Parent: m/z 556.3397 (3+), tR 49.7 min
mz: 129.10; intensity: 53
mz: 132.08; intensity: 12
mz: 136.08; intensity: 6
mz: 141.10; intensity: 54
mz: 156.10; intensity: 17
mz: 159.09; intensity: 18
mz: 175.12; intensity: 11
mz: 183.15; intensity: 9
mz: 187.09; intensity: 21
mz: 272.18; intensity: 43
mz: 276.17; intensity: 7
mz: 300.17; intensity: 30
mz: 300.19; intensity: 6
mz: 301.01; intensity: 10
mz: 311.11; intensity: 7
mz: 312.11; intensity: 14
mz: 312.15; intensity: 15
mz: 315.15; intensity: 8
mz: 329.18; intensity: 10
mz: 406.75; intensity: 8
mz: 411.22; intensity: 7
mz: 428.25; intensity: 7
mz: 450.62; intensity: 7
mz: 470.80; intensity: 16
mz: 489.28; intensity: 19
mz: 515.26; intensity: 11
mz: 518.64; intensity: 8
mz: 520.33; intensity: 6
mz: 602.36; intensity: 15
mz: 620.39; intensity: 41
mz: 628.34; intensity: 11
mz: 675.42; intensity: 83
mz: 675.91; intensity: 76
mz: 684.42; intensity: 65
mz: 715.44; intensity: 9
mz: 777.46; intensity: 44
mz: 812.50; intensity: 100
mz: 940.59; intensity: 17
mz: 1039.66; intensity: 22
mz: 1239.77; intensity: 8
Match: LWQK[+72.0211]VKPLLNVTR
P(correct): 0.90
Could also be: n/a
Modified residues: lactylation on K4 | Bond coverage: 11 of 12 | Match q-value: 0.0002 | Precursor neutral mass: 1665.997 Da
Fragment matches:
mz: 129.10; intensity: 53; label: ?
mz: 132.08; intensity: 12; label: ?
mz: 136.08; intensity: 6; label: ?
mz: 141.10; intensity: 54; label: ?
mz: 156.10; intensity: 17; label: ?
mz: 159.09; intensity: 18; label: imm. W
mz: 175.12; intensity: 11; label: y1
mz: 183.15; intensity: 9; label: ?
mz: 187.09; intensity: 21; label: ?
mz: 272.18; intensity: 43; label: a2
mz: 276.17; intensity: 7; label: y2
mz: 300.17; intensity: 30; label: b2
mz: 300.19; intensity: 6; label: internal K[+72.0211]V
mz: 301.01; intensity: 10; label: ?
mz: 311.11; intensity: 7; label: ?
mz: 312.11; intensity: 14; label: ?
mz: 312.15; intensity: 15; label: ?
mz: 315.15; intensity: 8; label: internal WQ
mz: 329.18; intensity: 10; label: internal QK[+72.0211]
mz: 406.75; intensity: 8; label: y7++
mz: 411.22; intensity: 7; label: ?
mz: 428.25; intensity: 7; label: b6++
mz: 450.62; intensity: 7; label: ?
mz: 470.80; intensity: 16; label: y8++
mz: 489.28; intensity: 19; label: y4
mz: 515.26; intensity: 11; label: internal WQK[+72.0211]
mz: 518.64; intensity: 8; label: y12+++
mz: 520.33; intensity: 6; label: y9++
mz: 602.36; intensity: 15; label: y5
mz: 620.39; intensity: 41; label: y10++
mz: 628.34; intensity: 11; label: b4
mz: 675.42; intensity: 83; label: y11-H2O++
mz: 675.91; intensity: 76; label: y11-NH3++
mz: 684.42; intensity: 65; label: y11++
mz: 715.44; intensity: 9; label: y6
mz: 777.46; intensity: 44; label: y12++
mz: 812.50; intensity: 100; label: y7
mz: 940.59; intensity: 17; label: y8
mz: 1039.66; intensity: 22; label: y9
mz: 1239.77; intensity: 8; label: y10

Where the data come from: Source organism: Frankliniella sp. BIOUG14947-G11. Recorded for this sample: material: whole insect; extract: anti-lactyllysine immunoaffinity enrichment. Protease used: trypsin. Note that the data were acquired on Q Exactive HF with HCD fragmentation.